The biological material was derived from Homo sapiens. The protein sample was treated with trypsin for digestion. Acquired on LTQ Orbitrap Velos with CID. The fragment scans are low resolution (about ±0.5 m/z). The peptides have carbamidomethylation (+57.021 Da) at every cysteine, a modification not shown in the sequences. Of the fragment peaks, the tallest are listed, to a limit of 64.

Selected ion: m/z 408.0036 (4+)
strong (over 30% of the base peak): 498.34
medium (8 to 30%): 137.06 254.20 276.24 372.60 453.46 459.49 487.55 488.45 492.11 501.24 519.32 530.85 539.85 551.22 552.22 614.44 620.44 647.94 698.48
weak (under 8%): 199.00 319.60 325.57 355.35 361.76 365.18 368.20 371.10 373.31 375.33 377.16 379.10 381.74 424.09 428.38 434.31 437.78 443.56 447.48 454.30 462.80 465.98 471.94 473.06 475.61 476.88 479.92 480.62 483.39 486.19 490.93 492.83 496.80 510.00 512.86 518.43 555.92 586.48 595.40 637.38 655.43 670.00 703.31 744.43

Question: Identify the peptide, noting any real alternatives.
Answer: K(+8)PTAIK(+8)TEGK(+8)PAEVK(+8)
Match probability: 0.99
Close rivals: none in contention

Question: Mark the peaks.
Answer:
  254.20 y2
  551.22 y5
  276.24 y5++
  744.43 y7
  372.60 y7++
  555.92 y10++
  647.94 y12++
  698.48 y13++
  498.34 y14+++
  519.32 b5
  655.43 b6
  539.85 b10++
  459.49 b13+++
  137.06 y1-H2O
  501.24 b5-H2O
  530.85 b10-H2O++
  552.22 y5 13C

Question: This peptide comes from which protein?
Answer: Microtubule-associated protein 4 (MAP4, P27816), residues 833 to 847.

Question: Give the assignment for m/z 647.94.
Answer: Ion y12++ is the peak at m/z 647.94: the last 12 residues (AIKTEGKPAEVK), charge 2+.

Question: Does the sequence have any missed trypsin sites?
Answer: None present.

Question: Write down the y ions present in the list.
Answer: y2, y5, y7, y10, y12, y13 and y14.